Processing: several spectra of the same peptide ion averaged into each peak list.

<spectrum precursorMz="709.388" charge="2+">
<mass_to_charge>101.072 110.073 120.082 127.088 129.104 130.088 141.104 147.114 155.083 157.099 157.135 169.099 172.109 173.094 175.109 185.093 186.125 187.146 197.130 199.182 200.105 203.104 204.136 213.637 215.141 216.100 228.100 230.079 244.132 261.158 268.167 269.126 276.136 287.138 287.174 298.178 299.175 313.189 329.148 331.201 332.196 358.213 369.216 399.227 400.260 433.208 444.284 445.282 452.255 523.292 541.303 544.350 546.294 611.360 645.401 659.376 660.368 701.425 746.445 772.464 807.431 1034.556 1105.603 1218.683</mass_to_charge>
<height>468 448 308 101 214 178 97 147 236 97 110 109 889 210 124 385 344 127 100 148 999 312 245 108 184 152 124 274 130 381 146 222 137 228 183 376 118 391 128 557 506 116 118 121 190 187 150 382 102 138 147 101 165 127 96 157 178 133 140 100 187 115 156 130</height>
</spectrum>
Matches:
* [+57.0215]-AALANLFSELPSK, high, 99%
Mods: carbamidomethylation on the N-terminus | Elemental formula: C64H104N16O20 | Calculated monoisotopic mass: 1416.7613 Da | Intensity explained: 41% | Bond coverage: 8 of 12 | Species: Escherichia coli
What each peak is:
147.114: y1
331.201: y3
444.284: y4
660.368: y6
807.431: y7
1034.556: y9
1105.603: y10
1218.683: y11
200.105: b2
313.189: b3
611.360: b6
129.104: y1-H2O
130.088: y1-NH3
452.255: y8-NH3²⁺
101.072: a1
172.109: a2
298.178: int LPS
299.175: int LAN
120.082: immonium F

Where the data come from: Taxonomy: Escherichia coli. Fragmentation was done with HCD.